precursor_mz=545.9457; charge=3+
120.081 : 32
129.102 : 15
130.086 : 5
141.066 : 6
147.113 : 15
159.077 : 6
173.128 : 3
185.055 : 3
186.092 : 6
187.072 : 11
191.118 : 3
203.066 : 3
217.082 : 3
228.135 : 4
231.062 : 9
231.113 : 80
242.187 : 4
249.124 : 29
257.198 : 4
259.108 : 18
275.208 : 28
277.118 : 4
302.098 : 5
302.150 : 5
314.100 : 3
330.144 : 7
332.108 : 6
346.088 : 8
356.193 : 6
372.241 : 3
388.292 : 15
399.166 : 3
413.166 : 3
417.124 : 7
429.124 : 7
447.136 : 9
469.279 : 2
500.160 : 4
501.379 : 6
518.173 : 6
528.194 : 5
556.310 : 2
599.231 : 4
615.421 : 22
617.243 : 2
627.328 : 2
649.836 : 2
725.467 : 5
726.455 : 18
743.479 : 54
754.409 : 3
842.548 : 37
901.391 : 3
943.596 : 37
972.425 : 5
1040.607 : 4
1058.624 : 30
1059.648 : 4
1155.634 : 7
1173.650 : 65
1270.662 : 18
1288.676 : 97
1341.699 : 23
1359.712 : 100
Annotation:
y12 1359.712
y11 1288.676
y10 1173.650
y6 743.479
y7 842.548
y8 943.596
imm(F) 120.081
y9 1058.624
a2 249.124
y2 275.208
y12-H2O 1341.699
y5 615.421
y11-H2O 1270.662
y6-NH3 726.455
b2-H2O 259.108
y3 388.292
y1 147.113
y1-H2O 129.102
AD internal 187.072
DDDT internal 447.136
DD internal 231.062
DDD internal 346.088
y10-H2O 1155.634
b3-H2O 330.144
ADDD internal 417.124
DDT internal 332.108
y4 501.379
QNI internal 356.193
AD-CO internal 159.077
ADD internal 302.098
y1-NH3 130.086
y9-H2O 1040.607
b2 277.118
VQ internal 228.135
IK internal 242.187
y2-H2O 257.198
DD-CO internal 203.066
DDT-H2O internal 314.100
DT internal 217.082
y6++ 372.241
QNII internal 469.279
First choice: EFADDDTVQNIIKK
Assignment confidence: 0.99
PTMs: none
Calculated monoisotopic mass: 1634.8152 Da
Bond coverage: 12 of 13
Source protein: Heat shock protein 75 kDa, mitochondrial (LOC113508241, A0A7E5X1F1)
Position in protein: 257-270
Organism: Trichoplusia ni
Measured neutral mass: 1634.815 Da

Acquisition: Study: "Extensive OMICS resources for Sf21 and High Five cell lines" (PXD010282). Species in the dataset: Spodoptera frugiperda and Trichoplusia ni. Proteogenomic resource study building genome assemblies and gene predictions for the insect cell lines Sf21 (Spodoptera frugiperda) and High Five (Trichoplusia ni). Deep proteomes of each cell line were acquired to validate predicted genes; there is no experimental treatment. Peptides were produced with trypsin as the protease. Where isotope peaks gave a fragment's charge, it was converted to its singly charged m/z.